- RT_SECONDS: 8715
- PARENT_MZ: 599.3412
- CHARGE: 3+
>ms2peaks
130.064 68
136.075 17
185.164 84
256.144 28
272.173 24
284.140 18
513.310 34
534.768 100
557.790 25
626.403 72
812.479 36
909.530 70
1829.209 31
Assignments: y2 at 272.17, y4 at 513.31, y5 at 626.40, y6 at 812.48, y7 at 909.53, a2 at 185.16, int. PW-CO at 256.14, int. PW at 284.14
Peptide candidates:
- LVFLDDLAPWIQIPR, 90%
PTMs: none; Mass error: -0.8 ppm; Backbone bonds with an ion: 5 of 14; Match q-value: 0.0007; Order not shown by the fragments: L1-A8, Q12-I13, P14-R15

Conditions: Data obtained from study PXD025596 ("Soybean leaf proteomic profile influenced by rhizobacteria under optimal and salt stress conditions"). The specimen is from Glycine max. Recorded for this sample: material: leaf; setting: growth chamber, vermiculite; time: 28 days after planting. Cleavage enzyme: trypsin. Instrument: Q Exactive HF.